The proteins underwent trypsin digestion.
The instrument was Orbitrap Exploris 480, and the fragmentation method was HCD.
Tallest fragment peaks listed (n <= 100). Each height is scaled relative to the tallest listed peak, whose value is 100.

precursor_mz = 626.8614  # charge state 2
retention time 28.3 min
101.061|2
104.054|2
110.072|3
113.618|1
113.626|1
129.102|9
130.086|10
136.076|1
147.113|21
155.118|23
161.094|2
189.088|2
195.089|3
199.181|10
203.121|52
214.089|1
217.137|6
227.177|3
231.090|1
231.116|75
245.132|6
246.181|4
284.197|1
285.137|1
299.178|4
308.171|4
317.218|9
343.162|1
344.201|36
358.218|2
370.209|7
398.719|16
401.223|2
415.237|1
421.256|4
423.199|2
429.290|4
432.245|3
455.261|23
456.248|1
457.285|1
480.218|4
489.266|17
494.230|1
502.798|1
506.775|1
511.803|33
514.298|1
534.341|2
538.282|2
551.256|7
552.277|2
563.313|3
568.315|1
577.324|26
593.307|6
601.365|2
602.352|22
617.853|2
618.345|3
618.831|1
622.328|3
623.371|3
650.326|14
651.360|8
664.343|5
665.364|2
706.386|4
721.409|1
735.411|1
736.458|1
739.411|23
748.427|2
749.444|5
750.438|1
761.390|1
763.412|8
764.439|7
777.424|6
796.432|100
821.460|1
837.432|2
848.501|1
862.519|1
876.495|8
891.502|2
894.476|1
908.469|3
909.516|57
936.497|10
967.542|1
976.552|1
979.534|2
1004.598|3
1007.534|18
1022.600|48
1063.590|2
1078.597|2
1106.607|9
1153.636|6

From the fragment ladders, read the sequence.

For the precursor at m/z 626.8614 in charge state 2+, the neutral mass is 1251.708 Da.

y ions: C-terminus first, starting mass water plus a proton (19.018):
y1 147.113: +128.095 = K
y2 246.181: +99.068 = V
y3 317.218: +71.037 = A
y4 432.245: +115.027 = D
y5 489.266: +57.021 = G
y6 602.352: +113.086 = L/I
y7 739.411: +137.059 = H
y8 796.432: +57.021 = G
y9 909.516: +113.084 = L/I
y10 1022.600: +113.084 = L/I
y11 1153.636: +131.036 = M
Remainder from the last y ion to MH+: 99.08 = V

Starting from a proton (1.007), the b series reads from the N-terminus:
b2 231.116: +230.109 = a gap consistent with E + T, or M + V
b3 344.201: +113.085 = L/I
b4 457.285: +113.084 = L/I
b6 651.360: +194.075 = a gap consistent with G + H
b ion 936.497: +285.137 = a gap consistent with E + R, or V + W
b ion 1007.534: +71.037 = A
b ion 1106.607: +99.073 = V
MH+ less water exceeds the last b ion by 128.10, corresponding to K

The matched peptide reads VMLIGHLGDAVK and has a calculated mass of 1251.701 Da. Telling L from I takes more than these masses.

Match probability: 0.99
Marked peaks:
y1	147.113
y2	246.181
y3	317.218
y4	432.245
y5	489.266
y6	602.352
y7	739.411
y7^2	370.209
y8	796.432
y8^2	398.719
y9	909.516
y9^2	455.261
y10	1022.600
y10^2	511.803
y11	1153.636
y11^2	577.324
b2	231.116
b3	344.201
b4	457.285
b6	651.360
b9	936.497
b10	1007.534
b11	1106.607
y1-H2O	129.102
y1-NH3	130.086
y9-H2O	891.502
y10-H2O	1004.598
y10-H2O^2	502.798
y11-H2O^2	568.315
a2	203.121
a4	429.290
a6	623.371
a10	979.534
precursor-H2O^2	617.853
precursor-NH3^2	618.345
int GH	195.089
int LI-CO	199.181
int ML-CO	217.137
int LI	227.177
int ML	245.132
int LIG	284.197
int IGH	308.171
int GDAV	343.162
int MLI	358.218
int MLIG	415.237
int LIGH	421.256
int HLGD	423.199
immonium M	104.054
immonium H	110.072